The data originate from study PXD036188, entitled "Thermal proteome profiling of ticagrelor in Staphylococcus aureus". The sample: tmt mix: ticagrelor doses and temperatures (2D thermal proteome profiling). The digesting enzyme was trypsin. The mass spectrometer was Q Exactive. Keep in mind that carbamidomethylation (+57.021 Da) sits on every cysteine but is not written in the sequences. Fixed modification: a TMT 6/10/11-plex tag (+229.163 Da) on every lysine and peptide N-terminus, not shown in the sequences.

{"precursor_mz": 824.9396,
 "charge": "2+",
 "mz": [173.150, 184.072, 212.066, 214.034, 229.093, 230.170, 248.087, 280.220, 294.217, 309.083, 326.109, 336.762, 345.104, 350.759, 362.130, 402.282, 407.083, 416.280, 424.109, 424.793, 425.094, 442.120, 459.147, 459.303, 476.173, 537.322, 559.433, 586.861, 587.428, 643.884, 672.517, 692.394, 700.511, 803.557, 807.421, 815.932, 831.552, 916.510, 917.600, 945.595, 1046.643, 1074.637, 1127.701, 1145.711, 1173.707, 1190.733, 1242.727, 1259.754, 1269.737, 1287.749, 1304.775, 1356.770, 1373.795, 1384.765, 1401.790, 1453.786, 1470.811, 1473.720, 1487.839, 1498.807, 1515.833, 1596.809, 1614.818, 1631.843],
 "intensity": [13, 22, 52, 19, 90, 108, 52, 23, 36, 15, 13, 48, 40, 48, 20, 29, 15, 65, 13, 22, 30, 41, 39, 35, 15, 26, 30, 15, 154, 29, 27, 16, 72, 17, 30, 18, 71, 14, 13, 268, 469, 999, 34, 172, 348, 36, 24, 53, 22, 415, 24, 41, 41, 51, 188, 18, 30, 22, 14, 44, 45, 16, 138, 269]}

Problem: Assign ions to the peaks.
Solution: 248.087 -> y2, 362.130 -> y3, 476.173 -> y4, 587.428 -> b1, 700.511 -> b2, 831.552 -> b3, 945.595 -> b4, 1074.637 -> b5, 1173.707 -> b6, 1287.749 -> b7, 1401.790 -> b8, 1515.833 -> b9, 345.104 -> y3-17, 459.147 -> y4-17, 1269.737 -> b7-18, 1384.765 -> b8-17, 692.394 -> b8-18^2, 1498.807 -> b9-17, 559.433 -> a1, 672.517 -> a2, 803.557 -> a3, 917.600 -> a4, 1046.643 -> a5, 1145.711 -> a6, 1259.754 -> a7, 1373.795 -> a8, 1487.839 -> a9, 815.932 -> precursor-18^2, 229.093 -> int(NN), 230.170 -> intact tag

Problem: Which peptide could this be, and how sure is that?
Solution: KIMNEVNNND [99%]

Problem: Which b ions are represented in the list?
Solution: b1, b2, b3, b4, b5, b6, b7, b8 and b9.

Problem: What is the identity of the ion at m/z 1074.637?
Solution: m/z 1074.637 corresponds to b5, i.e. the first 5 residues (KIMNE), charge 1+.